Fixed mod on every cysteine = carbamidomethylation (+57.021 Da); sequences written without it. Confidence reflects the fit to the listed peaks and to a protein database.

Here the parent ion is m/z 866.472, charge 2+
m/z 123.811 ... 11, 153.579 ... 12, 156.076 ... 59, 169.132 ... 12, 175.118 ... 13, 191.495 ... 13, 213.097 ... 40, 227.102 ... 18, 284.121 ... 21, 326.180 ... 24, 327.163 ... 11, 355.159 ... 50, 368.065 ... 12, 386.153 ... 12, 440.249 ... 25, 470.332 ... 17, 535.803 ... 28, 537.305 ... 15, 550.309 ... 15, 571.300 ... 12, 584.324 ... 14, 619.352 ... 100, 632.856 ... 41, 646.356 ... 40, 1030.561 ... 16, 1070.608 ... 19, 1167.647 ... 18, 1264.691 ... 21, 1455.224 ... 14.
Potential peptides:
  IPEGAPPPPSAVPPVLGH, probable
Modified residues: none; Elemental formula: C81H126N20O22; Backbone bonds with an ion: 7 of 17; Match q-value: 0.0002; Source protein: Putative Glycosyl transferase, family 39 (NITMOv2_4436, A0A0K2GIN5); Residues: 559-576; Stretches of unproven order: I1-A5, P8-V12, P13-V15
Peaks accounted for:
156.076 → y1
213.097 → y2
227.102 → int PE
284.121 → int PEG
326.180 → y3
355.159 → int PEGA
535.803 → y11++
584.324 → y12++
619.352 → y6
632.856 → y13++
1070.608 → y11
1167.647 → y12
1264.691 → y13

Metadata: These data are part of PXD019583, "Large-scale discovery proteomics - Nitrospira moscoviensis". The biological source of the sample is Nitrospira moscoviensis. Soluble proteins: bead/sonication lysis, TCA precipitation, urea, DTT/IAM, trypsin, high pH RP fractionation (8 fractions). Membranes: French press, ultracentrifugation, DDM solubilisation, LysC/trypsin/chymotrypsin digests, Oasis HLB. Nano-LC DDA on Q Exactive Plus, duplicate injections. The sample: run type: fraction series; strain: M-1; genome: NZ_CP011801.1; material: cells; medium: NOB mineral salts medium with nitrite; setting: membrane bioreactor, steady state; extract: soluble protein fraction, high pH reversed-phase fractionated; fraction: high pH fraction 5. Proteolysis: trypsin.